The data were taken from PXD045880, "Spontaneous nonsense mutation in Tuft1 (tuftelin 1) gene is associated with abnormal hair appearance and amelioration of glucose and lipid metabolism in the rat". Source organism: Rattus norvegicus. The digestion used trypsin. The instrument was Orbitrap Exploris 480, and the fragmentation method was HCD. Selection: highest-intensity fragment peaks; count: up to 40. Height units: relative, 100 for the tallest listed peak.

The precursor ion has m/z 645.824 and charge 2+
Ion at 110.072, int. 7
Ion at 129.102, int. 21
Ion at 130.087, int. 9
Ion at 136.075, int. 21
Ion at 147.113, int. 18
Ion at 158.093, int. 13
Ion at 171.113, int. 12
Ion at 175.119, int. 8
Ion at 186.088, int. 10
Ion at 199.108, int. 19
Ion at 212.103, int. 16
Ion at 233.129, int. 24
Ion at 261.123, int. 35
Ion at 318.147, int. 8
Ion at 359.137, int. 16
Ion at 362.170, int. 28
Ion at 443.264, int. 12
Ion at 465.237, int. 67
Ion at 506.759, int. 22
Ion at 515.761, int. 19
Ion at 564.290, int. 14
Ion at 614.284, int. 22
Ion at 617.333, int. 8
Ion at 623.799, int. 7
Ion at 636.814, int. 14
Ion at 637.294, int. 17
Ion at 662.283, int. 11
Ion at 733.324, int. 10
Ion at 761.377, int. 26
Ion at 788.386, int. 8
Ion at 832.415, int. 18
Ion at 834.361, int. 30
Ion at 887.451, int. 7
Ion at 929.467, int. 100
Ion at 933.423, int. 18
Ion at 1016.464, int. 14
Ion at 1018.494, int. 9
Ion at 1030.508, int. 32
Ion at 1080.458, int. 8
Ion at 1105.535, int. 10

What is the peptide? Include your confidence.
YPTPAGSSSPAQK
Confidence: 0.99

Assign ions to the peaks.
y1 +K at 147.113 | y4 +PAQ at 443.264 | y8 at 761.377 | y9 +A at 832.415 | y10 +P at 929.467 | y10 2+ at 465.237 | y11 +T at 1030.508 | y11 2+ at 515.761 | y12 2+ +P at 564.290 | b2 +YP at 261.123 | b3 +T at 362.170 | b11 at 1016.464 | y1-H2O at 129.102 | y1-NH3 at 130.087 | y11-H2O 2+ at 506.759 | a2 at 233.129 | prec-H2O 2+ at 636.814 | internal PT-CO at 171.113 | internal PT at 199.108 | imm Y at 136.075